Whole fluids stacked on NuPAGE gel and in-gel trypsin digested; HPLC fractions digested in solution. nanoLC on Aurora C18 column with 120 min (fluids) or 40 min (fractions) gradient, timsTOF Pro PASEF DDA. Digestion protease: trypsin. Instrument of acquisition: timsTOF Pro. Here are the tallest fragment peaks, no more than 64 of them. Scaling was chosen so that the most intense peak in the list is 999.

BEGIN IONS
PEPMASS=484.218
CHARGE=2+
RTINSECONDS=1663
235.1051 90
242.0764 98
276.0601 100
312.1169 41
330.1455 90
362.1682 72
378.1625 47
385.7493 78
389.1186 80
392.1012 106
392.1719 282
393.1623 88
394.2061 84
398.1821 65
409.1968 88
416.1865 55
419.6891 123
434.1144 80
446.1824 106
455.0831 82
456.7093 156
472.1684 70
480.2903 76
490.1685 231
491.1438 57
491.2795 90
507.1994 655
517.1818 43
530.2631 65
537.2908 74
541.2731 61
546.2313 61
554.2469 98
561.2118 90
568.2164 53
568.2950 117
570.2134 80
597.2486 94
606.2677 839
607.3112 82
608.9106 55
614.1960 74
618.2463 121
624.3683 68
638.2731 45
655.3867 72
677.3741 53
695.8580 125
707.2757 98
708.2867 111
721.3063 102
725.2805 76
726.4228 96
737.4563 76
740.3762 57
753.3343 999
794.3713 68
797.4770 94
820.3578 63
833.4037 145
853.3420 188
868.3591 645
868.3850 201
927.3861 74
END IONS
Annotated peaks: 392.17 y3, 507.20 y4, 606.27 y5, 753.33 y6, 868.36 y7, 362.17 b3, 490.17 y4-NH3
Candidates:
- VDFVDC(cam)GR (confidence 99%)
PTMs: carbamidomethylation on C6 | Monoisotopic mass: 966.4229 Da | Explained intensity: 43% | Bonds covered: 5 of 7 | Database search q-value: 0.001